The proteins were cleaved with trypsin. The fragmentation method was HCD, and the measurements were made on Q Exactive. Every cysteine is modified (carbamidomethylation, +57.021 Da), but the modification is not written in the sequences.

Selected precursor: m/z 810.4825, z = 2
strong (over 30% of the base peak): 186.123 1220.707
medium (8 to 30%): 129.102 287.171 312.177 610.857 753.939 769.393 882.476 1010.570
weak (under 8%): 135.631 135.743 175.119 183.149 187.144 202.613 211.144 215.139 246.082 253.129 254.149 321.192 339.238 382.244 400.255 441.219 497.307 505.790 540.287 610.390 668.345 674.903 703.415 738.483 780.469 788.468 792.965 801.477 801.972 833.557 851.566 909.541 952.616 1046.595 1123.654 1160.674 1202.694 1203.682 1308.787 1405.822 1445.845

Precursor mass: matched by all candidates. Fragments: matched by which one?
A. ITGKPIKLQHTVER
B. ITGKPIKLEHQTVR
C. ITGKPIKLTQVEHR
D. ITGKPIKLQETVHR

Pick C, ITGKPIKLTQVEHR. b and y ions with a match: 19 for A, 19 for B, 25 for C and 21 for D.

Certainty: 99%
Marked peaks: 175.119 is y1, 183.149 is internal PI-CO, 186.123 is internal GK, 187.144 is a2, 211.144 is internal PI, 215.139 is b2, 254.149 is b3-H2O, 287.171 is internal TGK, 312.177 is y2, 339.238 is internal KPI, 382.244 is b4-H2O, 400.255 is b4, 441.219 is y3, 497.307 is b5, 505.790 is y8²⁺, 540.287 is y4, 610.390 is b6, 610.857 is y10²⁺, 668.345 is y5, 674.903 is y11²⁺, 703.415 is y12²⁺, 738.483 is b7, 753.939 is y13²⁺, 769.393 is y6, 801.477 is precursor-H2O²⁺, 801.972 is precursor-NH3²⁺, 833.557 is b8-H2O, 851.566 is b8, 882.476 is y7, 952.616 is b9, 1010.570 is y8, 1123.654 is y9, 1202.694 is y10-H2O, 1203.682 is y10-NH3, 1220.707 is y10, 1308.787 is b12, 1405.822 is y12, 1445.845 is b13